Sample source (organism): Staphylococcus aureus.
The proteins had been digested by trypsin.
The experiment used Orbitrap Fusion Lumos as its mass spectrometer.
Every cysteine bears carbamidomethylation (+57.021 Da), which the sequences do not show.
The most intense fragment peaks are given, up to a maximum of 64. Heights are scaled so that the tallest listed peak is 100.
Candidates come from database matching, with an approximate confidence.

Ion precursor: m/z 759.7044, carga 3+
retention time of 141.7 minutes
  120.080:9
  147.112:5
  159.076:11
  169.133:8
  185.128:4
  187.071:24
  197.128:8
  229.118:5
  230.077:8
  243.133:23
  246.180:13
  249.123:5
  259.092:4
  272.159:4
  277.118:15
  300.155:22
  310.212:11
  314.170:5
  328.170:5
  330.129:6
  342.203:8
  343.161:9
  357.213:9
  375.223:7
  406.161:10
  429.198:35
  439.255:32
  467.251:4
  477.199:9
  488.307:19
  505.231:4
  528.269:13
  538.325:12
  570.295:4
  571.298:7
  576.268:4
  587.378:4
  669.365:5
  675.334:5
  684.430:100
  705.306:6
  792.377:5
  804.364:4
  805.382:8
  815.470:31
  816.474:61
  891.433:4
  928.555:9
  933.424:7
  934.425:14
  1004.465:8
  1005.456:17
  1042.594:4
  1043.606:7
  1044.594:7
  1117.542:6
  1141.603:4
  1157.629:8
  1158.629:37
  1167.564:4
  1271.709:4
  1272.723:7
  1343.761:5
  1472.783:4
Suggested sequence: (-17.03)-QLLELMEGNVEFVASLGSDDK
Posterior probability: 90%
PTMs: cyclisation to pyroglutamate on the N-terminus; Chemical formula: C99H157N23O36S; Calculated monoisotopic mass: 2276.0882 Da; Precursor mass error: +1.4 ppm; Intensity explained: 11%; Backbone bonds with an ion: 5 of 20; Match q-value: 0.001; Order not fixed by the main ion series: Q1-E4, L5-V10, E11-F12, A14-D20
What each peak is:
- 120.080: immonium F
- 147.112: y1
- 197.128: a2
- 310.212: a3
- 439.255: a4
- 467.251: b4
- 792.377: y8
- 891.433: y9
- 1167.564: y11
Probable second peptide in the scan: DALEVFEEAINNIMPVLEVK (3+, m/z 758.40): b2 187.071, y2 246.180, b3 300.155, y3 375.223, b4 429.198, y4 488.307, b5 528.269, y5 587.378, b6 675.334, y6 684.430, y7 815.470, y8 928.555, b8 933.424, b9 1004.465, y9 1042.594, b10 1117.542